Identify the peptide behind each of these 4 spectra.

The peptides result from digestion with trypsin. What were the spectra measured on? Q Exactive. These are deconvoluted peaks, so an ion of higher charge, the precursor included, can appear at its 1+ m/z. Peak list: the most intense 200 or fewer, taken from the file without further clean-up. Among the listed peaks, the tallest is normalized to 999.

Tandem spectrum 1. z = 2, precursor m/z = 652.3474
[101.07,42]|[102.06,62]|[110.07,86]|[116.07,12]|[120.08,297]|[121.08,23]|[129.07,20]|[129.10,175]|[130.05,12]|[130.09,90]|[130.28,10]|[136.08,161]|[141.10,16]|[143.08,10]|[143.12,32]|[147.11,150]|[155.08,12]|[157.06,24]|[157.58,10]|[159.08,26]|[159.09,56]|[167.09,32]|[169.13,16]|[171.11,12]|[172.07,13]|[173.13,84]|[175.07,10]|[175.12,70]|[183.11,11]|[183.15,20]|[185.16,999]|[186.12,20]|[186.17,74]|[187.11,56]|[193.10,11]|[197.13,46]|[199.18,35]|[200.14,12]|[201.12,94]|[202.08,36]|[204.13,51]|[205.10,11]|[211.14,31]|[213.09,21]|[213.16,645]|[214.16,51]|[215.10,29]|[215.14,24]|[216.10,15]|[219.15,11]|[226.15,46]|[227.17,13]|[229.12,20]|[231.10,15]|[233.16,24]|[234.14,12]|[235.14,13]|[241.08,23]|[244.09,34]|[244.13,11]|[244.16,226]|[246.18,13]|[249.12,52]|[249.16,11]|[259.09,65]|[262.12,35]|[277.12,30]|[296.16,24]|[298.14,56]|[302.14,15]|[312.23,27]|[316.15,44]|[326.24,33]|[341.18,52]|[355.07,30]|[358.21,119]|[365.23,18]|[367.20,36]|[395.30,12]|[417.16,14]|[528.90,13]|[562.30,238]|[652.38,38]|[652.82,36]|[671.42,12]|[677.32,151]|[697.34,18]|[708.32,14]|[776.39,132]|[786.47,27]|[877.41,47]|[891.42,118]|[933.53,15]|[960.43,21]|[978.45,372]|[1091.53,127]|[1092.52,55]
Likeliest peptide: LVISDVDGFNPK
P(correct): 0.99
Precursor mass error: -1.3 ppm; Explained intensity: 71%; Backbone bonds with an ion: 9 of 11
Explained peaks:
mz,ion
120.08,F immonium
121.08,F immonium 13C
129.10,y1-H2O
130.09,y1-NH3
147.11,y1
173.13,internal IS-CO
183.11,internal IS-H2O
185.16,a2
186.17,a2 13C
187.11,internal DV-CO
201.12,internal IS
205.10,internal GF
213.16,b2
214.16,b2 13C
215.10,internal DV
226.15,y2-H2O
244.16,y2
262.12,internal FN
298.14,internal ISD-H2O
302.14,internal SDV
316.15,internal ISD
326.24,b3
341.18,y3-NH3
358.21,y3
417.16,internal SDVD
562.30,y5
677.32,y6
776.39,y7
891.42,y8
960.43,y9-H2O
978.45,y9
1091.53,y10

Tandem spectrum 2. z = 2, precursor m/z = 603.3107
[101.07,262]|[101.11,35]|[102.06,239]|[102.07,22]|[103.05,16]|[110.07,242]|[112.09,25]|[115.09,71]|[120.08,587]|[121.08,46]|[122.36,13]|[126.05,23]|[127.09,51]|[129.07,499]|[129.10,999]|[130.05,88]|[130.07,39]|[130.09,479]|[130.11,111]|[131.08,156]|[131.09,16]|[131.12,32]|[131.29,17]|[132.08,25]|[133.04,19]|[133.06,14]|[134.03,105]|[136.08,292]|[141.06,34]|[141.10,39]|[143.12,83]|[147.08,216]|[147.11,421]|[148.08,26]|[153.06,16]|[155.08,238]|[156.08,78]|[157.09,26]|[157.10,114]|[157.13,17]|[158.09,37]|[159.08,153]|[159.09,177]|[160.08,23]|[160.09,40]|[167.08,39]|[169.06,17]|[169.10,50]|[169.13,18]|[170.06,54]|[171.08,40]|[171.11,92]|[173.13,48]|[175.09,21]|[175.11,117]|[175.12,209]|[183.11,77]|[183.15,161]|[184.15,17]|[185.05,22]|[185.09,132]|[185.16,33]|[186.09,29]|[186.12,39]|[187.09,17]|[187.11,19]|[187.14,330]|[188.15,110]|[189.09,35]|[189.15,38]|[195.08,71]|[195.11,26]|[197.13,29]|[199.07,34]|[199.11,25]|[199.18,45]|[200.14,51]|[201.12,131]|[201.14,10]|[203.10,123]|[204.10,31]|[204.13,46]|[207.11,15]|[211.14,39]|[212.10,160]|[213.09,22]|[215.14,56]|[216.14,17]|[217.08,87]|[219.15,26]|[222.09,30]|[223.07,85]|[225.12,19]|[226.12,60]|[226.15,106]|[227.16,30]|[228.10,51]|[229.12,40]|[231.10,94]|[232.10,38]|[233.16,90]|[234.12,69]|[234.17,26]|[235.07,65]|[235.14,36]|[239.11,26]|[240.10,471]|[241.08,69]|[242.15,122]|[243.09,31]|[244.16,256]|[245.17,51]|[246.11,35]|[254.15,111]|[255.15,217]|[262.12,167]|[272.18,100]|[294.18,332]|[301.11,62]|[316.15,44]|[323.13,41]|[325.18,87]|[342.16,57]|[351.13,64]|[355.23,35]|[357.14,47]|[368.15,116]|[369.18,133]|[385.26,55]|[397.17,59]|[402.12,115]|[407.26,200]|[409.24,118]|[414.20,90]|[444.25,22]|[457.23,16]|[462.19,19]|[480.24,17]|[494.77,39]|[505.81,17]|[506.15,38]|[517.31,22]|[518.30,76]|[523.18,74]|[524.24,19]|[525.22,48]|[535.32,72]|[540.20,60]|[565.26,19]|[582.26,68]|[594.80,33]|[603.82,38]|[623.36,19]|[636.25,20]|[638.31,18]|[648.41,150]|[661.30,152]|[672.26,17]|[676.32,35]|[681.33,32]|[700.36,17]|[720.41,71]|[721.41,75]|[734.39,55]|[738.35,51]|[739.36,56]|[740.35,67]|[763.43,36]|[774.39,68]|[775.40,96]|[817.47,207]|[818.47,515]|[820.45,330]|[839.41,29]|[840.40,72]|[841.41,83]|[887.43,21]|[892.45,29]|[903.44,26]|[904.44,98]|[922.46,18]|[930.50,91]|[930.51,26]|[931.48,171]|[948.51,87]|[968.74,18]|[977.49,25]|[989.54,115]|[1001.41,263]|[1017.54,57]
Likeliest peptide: EQQGDIQLFK
P(correct): 0.99
Precursor mass error: -1.6 ppm; Explained intensity: 33%; Backbone bonds with an ion: 8 of 9
Explained peaks:
mz,ion
101.07,Q immonium
101.11,K immonium
102.06,a1
102.07,Q immonium 13C
120.08,F immonium
121.08,F immonium 13C
129.10,y1-H2O
130.09,y1-NH3
131.09,y1-NH3 13C
147.11,y1
240.10,b2-H2O
241.08,b2-NH3
294.18,y2
301.11,internal QGD
355.23,internal IQL
368.15,b3-H2O
407.26,y3
414.20,internal QGDI
517.31,y4-H2O
518.30,y4-NH3
535.32,y4
540.20,b5-H2O
594.80,precursor-NH3²⁺
648.41,y5
763.43,y6
820.45,y7
930.50,y8-H2O
931.48,y8-NH3
948.51,y8

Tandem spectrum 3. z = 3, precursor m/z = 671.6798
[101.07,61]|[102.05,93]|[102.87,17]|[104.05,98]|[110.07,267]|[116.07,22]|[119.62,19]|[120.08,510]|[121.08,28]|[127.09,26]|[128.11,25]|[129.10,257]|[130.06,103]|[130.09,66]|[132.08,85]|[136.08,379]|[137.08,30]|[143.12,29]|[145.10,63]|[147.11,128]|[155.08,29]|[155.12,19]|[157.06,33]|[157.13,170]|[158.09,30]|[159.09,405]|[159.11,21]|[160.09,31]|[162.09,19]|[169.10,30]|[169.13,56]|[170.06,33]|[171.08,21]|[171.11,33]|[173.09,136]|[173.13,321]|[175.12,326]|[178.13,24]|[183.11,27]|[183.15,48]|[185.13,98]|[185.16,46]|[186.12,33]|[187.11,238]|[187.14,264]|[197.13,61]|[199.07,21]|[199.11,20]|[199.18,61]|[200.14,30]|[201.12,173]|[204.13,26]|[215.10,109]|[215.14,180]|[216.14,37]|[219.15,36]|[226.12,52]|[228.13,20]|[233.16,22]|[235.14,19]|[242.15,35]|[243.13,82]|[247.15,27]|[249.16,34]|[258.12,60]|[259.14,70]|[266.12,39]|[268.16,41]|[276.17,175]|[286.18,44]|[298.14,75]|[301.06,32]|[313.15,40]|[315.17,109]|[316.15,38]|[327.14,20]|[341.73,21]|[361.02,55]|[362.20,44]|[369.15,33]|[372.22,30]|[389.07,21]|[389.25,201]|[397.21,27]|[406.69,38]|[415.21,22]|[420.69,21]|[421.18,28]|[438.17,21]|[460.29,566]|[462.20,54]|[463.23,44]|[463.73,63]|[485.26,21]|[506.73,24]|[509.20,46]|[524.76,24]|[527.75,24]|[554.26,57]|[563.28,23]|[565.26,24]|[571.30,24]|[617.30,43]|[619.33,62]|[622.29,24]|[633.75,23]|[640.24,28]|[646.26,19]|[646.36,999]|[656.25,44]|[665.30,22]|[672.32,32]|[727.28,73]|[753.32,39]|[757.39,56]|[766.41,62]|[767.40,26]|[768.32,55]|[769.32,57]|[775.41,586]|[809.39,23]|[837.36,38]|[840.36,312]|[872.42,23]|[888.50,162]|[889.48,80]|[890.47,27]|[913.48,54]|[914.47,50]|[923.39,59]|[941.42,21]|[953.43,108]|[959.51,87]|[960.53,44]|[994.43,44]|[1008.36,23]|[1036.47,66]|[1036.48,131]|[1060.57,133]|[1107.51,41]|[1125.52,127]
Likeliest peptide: LSMGDHQAITALEWAITR
P(correct): 0.99
Precursor mass error: +1.3 ppm; Explained intensity: 60%; Backbone bonds with an ion: 12 of 17
Explained peaks:
mz,ion
101.07,Q immonium
102.05,E immonium
104.05,M immonium
110.07,H immonium
145.10,internal TA-CO
155.08,internal TA-H2O
157.13,internal AI-CO
158.09,y1-NH3
159.09,W immonium
160.09,W immonium 13C
173.09,internal TA
173.13,a2
175.12,y1
183.11,b2-H2O
185.13,internal AI
186.12,y3-H2O²⁺
187.14,internal IT-CO
197.13,internal IT-H2O
201.12,b2
215.14,internal IT
243.13,internal LE
258.12,internal WA
259.14,y2-NH3
266.12,internal HQ
268.16,internal AIT-H2O
276.17,y2
286.18,internal AIT
315.17,y5-NH3²⁺
372.22,y3-NH3
389.25,y3
420.69,b8²⁺
438.17,internal GDHQ
460.29,y4
527.75,b10²⁺
554.26,b11-H2O²⁺
563.28,b11²⁺
646.36,y5
757.39,y6-H2O
769.32,b7
775.41,y6
840.36,b8
888.50,y7
953.43,b9
959.51,y8
1036.48,b10-H2O
1060.57,y9
1107.51,b11-H2O
1125.52,b11

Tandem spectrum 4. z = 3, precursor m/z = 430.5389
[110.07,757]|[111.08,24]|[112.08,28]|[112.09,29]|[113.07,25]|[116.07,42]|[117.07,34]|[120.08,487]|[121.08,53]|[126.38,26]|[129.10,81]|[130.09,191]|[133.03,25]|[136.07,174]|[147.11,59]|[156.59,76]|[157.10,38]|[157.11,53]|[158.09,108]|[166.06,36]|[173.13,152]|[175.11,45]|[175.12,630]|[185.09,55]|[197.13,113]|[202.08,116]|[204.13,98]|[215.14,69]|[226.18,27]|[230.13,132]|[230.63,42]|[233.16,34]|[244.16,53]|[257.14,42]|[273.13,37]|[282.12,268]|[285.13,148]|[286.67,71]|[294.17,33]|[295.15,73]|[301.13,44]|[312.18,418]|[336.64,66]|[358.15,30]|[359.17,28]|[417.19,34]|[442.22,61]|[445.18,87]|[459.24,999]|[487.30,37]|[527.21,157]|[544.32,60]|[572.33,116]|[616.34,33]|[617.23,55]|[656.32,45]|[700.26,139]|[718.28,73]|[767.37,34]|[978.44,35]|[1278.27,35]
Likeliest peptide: SGHYDGTIFHR
P(correct): 0.99
Precursor mass error: -0.0 ppm; Explained intensity: 77%; Backbone bonds with an ion: 7 of 10
Explained peaks:
mz,ion
110.07,H immonium
111.08,H immonium 13C
112.09,R-NH3 immonium
117.07,a2
120.08,F immonium
121.08,F immonium 13C
136.07,Y immonium
156.59,y2²⁺
157.11,y1-H2O
158.09,y1-NH3
175.12,y1
197.13,internal TI-H2O
215.14,internal TI
230.13,y3²⁺
230.63,y3²⁺ 13C
273.13,internal HY-CO
282.12,b3
285.13,internal FH
286.67,y4²⁺
294.17,y2-H2O
295.15,y2-NH3
301.13,internal HY
312.18,y2
358.15,internal GHY
417.19,a4
442.22,y3-NH3
445.18,b4
459.24,y3
572.33,y4
617.23,b6
700.26,b7-H2O
718.28,b7
978.44,b9